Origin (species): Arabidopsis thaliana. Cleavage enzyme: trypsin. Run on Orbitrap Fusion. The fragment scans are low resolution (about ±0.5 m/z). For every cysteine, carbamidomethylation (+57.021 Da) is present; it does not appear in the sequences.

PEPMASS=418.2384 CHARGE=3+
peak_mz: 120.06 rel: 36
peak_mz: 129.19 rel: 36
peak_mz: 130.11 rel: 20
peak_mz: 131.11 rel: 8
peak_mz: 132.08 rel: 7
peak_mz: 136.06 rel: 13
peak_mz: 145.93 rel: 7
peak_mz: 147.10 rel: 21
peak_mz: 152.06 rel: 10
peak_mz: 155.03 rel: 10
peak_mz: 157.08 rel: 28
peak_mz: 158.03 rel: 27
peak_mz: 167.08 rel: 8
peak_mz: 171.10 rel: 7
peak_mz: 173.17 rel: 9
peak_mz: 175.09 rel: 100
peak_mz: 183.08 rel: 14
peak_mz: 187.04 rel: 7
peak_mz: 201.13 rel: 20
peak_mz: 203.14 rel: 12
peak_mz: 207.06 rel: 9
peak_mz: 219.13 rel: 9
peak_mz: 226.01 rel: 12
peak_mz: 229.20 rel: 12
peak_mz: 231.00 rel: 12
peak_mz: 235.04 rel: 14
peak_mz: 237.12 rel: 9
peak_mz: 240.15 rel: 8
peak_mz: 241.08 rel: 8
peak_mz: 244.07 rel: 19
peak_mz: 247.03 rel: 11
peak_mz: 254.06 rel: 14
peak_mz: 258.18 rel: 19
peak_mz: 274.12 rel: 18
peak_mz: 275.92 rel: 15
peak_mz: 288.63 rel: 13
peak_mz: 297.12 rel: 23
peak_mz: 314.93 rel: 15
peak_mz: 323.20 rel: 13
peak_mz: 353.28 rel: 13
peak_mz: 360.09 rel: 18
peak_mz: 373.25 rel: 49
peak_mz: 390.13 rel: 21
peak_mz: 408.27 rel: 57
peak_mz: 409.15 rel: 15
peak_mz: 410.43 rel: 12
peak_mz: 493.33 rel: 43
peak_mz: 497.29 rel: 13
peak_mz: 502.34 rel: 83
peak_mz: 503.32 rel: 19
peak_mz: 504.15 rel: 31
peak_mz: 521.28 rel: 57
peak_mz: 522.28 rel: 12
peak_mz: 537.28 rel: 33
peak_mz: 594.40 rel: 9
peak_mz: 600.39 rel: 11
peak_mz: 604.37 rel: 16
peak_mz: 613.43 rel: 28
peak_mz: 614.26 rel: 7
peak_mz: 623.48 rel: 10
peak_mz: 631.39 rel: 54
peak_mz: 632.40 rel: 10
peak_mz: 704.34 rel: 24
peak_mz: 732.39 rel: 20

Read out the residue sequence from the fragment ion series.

Precursor (3+) at m/z 418.2384: neutral mass 1251.693 Da.

y ions in order from the C-terminus, measured from water plus a proton (19.018):
y1 175.09: +156.07 = R
y2 274.12: +99.03 = V
y3 373.25: +99.13 = V
y4 502.34: +129.09 = E
y5 631.39: +129.05 = E
y6 732.39: +101.00 = T
From the last y ion to the whole peptide (MH+): 520.31 = residues not identified by this step

b-ion series, N-terminus onward, starting at 1.007 (a proton):
b(n) 408.27: +407.26 = residues not identified by this step
b(n) 521.28: +113.01 = L/I

So far the sequence reads <407.26>LTEEVVR, with masses in place of the unread parts. Leu and Ile weigh the same, so both are written L.

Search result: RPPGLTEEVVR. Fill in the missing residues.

RPPG weighs 407.228, for the gap of 407.26.
Total: 1251.694 Da calculated, 1251.693 Da from the precursor.

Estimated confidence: secure, 99%
Identified fragments: 175.09 y1 | 502.34 y4 | 408.27 b4 | 521.28 b5 | 631.39 y5 | 373.25 y3 | 129.19 a1 | 157.08 y1-H2O | 732.39 y6 | 274.12 y2 | 604.37 b6-H2O | 409.15 b4 isotope | 323.20 a3 | 522.28 b5 isotope | 632.40 y5 isotope | 237.12 b2-NH3 | 167.08 b3-H2O++ | 187.04 y3++